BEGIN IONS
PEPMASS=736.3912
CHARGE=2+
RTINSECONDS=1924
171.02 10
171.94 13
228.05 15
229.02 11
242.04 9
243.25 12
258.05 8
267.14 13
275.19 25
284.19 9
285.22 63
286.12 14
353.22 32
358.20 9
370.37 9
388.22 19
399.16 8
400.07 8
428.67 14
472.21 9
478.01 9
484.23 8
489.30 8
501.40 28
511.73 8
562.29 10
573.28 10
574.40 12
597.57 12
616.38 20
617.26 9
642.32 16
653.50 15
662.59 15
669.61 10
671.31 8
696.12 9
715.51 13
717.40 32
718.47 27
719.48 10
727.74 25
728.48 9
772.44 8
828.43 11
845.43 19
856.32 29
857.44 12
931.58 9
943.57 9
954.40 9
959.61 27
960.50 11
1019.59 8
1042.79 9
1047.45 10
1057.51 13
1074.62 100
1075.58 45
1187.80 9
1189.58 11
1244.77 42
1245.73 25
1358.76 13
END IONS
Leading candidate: INGIDNQTDILGAK (confident)
PTMs: none | Elemental formula: C62H106N18O23 | Calculated monoisotopic mass: 1470.7678 Da | Precursor mass error: +0.0 ppm | Explained intensity: 59% | Backbone bonds with an ion: 11 of 13 | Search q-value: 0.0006
Ions assigned: y(10) = 1074.62 | b(3) = 285.22 | y(10) isotope = 1075.58 | y(12) = 1244.77 | y(7) = 717.40 | b(8) = 856.32 | y(5) = 501.40 | y(9) = 959.61 | p-H2O²⁺ = 727.74 | y(12) isotope = 1245.73 | y(3) = 275.19 | y(6) = 616.38 | y(8) = 845.43 | y(4) = 388.22 | b(2) = 228.05 | y(10)-NH3 = 1057.51 | b(3)-H2O = 267.14 | y(13) = 1358.76 | b(8) isotope = 857.44 | y(9) isotope = 960.50 | y(8)-NH3 or a(8) = 828.43 | y(6) isotope = 617.26 | a(4) or y(4)-H2O = 370.37 | b(9)-NH3 = 954.40 | y(11) = 1187.80 | y(5)-NH3 = 484.23

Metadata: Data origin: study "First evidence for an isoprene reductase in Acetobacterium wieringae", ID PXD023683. Pooled cell aggregates bead-beaten, 30 kDa filter washed, FASP with DTT/iodoacetamide and trypsin; nanoLC C18 30 min gradient, Orbitrap Fusion Lumos positive ESI data-dependent acquisition, label-free. Sample conditions: organism: enrichment culture (Acetobacterium wieringae and Comamonas sp.); material: cells; medium: H2/bicarbonate minimal medium; treatment: isoprene; time: 10 days. The sample was digested using trypsin. Instrument and fragmentation method: Orbitrap Fusion Lumos, HCD. Fragment tolerance: 0.5 m/z.